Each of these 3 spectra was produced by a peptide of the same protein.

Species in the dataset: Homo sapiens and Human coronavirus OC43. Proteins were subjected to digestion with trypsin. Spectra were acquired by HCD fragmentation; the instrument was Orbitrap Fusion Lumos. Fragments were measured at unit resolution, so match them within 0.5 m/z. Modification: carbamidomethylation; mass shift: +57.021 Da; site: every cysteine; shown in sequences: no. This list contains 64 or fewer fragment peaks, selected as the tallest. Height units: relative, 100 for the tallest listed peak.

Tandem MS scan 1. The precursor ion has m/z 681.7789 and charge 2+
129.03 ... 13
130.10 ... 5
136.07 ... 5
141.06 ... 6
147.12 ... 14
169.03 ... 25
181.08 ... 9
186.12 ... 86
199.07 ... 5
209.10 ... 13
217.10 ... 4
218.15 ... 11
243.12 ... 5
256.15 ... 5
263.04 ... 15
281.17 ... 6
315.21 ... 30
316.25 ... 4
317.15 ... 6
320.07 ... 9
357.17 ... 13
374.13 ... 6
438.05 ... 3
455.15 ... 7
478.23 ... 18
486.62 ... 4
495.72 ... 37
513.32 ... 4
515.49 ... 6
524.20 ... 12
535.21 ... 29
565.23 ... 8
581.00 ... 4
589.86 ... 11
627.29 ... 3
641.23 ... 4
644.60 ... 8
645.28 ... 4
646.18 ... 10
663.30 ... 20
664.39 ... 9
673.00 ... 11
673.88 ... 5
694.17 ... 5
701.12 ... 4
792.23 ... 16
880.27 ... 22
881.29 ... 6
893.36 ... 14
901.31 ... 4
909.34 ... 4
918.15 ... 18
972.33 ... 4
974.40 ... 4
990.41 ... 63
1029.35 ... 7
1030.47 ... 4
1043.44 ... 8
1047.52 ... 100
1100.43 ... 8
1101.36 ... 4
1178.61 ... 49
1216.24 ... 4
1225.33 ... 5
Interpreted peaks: {"129.03": "y1-H2O", "136.07": "immonium Y", "147.12": "y1", "218.15": "y2", "263.04": "b2", "315.21": "y3", "320.07": "b3", "455.15": "a4", "478.23": "y4", "565.23": "y5", "641.23": "a6", "673.00": "parent-H2O 2+", "880.27": "y8", "881.29": "y8 isotope", "1043.44": "y9", "1100.43": "y10", "1101.36": "y10 isotope"}
Potential peptides: {"M(ox)DGYGEESYPAK": 0.99}

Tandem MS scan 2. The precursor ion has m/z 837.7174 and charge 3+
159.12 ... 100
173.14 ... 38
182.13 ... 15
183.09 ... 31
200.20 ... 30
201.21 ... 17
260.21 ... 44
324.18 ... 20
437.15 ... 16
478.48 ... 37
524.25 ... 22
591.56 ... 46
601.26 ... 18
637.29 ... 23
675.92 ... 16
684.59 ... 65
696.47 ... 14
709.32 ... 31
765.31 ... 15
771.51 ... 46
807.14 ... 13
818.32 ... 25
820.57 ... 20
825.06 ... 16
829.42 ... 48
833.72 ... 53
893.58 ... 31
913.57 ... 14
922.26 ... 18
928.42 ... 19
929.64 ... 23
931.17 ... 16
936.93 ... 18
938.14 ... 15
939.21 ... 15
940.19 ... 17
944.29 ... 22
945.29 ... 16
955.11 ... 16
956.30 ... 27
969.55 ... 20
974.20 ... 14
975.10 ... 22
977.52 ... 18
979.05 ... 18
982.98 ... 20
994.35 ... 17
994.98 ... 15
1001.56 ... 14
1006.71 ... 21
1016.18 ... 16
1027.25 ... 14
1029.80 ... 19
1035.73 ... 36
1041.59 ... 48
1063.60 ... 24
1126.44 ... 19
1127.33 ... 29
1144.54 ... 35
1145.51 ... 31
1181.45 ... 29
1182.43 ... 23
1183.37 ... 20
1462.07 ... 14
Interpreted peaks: {"159.12": "immonium W", "173.14": "a2", "183.09": "b2-H2O", "260.21": "y2", "478.48": "y8 2+", "524.25": "b4", "591.56": "y10 2+", "601.26": "y5", "637.29": "b5", "684.59": "y11 2+", "709.32": "y17 3+", "765.31": "b6", "818.32": "y7", "928.42": "b7", "956.30": "b15 2+", "994.35": "y16 2+", "1126.44": "b18 2+ or b9-H2O", "1144.54": "b9", "1145.51": "b9 isotope", "1181.45": "y10", "1182.43": "y10 isotope"}
Potential peptides: {"TVWHLQYTDWPEHGCPEDLK": 0.99}

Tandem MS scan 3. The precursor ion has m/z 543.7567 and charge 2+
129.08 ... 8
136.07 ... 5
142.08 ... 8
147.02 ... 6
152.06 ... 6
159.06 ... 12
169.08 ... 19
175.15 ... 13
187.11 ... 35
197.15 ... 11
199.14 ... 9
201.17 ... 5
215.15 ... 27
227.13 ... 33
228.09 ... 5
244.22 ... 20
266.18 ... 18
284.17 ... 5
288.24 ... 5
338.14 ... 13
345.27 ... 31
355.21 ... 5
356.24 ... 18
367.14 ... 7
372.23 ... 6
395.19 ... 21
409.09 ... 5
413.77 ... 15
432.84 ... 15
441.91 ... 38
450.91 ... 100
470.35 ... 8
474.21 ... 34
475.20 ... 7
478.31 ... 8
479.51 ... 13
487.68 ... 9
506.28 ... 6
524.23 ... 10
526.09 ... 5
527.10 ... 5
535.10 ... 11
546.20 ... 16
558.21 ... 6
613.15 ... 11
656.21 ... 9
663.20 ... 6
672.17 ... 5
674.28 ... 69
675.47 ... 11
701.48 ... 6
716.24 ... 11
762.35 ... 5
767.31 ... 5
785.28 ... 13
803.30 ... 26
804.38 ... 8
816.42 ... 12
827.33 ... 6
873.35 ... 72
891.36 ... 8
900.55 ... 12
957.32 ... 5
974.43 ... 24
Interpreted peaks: {"159.06": "a2", "169.08": "b2-H2O", "175.15": "y1", "187.11": "b2", "266.18": "b3-H2O", "284.17": "b3", "288.24": "y2", "345.27": "y3", "395.19": "b4-H2O", "441.91": "y8-H2O 2+", "450.91": "y8 2+", "474.21": "y4", "475.20": "y4 isotope", "479.51": "y9 2+", "524.23": "b5-H2O", "535.10": "parent-H2O 2+", "613.15": "b6", "674.28": "y6", "675.47": "y6 isotope", "803.30": "y7", "804.38": "y7 isotope", "900.55": "y8"}
Potential peptides: {"EGPEEAEGLR": 0.99}

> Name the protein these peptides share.
Tyrosine-protein phosphatase non-receptor type 21 (PTPN21, Q16825, Homo sapiens).

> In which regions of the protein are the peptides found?
MDGYGEESYPAK (214-225), EGPEEAEGLR (685-694), TVWHLQYTDWPEHGCPEDLK (1056-1075).

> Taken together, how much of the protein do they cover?
Sequence coverage: 42/1174 residues, 4%.